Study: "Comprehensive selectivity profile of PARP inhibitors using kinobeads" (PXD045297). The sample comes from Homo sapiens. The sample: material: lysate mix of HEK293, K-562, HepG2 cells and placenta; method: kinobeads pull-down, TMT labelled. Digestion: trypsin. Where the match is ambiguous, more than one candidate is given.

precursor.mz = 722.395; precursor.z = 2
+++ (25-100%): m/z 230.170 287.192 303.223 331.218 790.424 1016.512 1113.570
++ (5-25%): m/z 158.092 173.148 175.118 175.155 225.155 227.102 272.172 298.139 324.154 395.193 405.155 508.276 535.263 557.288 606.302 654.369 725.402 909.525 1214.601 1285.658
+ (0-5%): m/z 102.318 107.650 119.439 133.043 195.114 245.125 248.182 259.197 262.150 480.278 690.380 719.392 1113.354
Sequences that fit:
  (tmt)-TPPEAIALC(cam)SR	99%
Mods: a TMT 6/10/11-plex tag on the N-terminus and carbamidomethylation on C9 | Formula: C59[13C]4H107N16[15N]O19S | Calculated mass: 1442.7754 Da | Bond coverage: 8 of 10 | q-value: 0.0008 | From protein: Glycogen synthase kinase-3 beta (GSK3B, P49841) | Residues: 309-319 | Neutral mass: 1442.775 Da | Stretches of unproven order: P3-E4, L8-C9
Marked peaks: 1113.570: y(10), 230.170: whole tag, 331.218: b(1), 303.223: a(1), 1016.512: y(9), 790.424: y(7), 395.193: int(PPEA), 725.402: b(5), 606.302: y(5), 557.288: y(10)++, 175.118: y(1), 508.276: int(PPEAI), 298.139: int(PEA), 535.263: y(4), 405.155: y(3)-NH3, 909.525: b(7), 158.092: y(1)-NH3, 227.102: int(PE), 654.369: b(4), 324.154: int(PPE), 245.125: y(2)-NH3, 195.114: int(PP), 719.392: y(6), 262.150: y(2), 133.043: Imm-C(cam)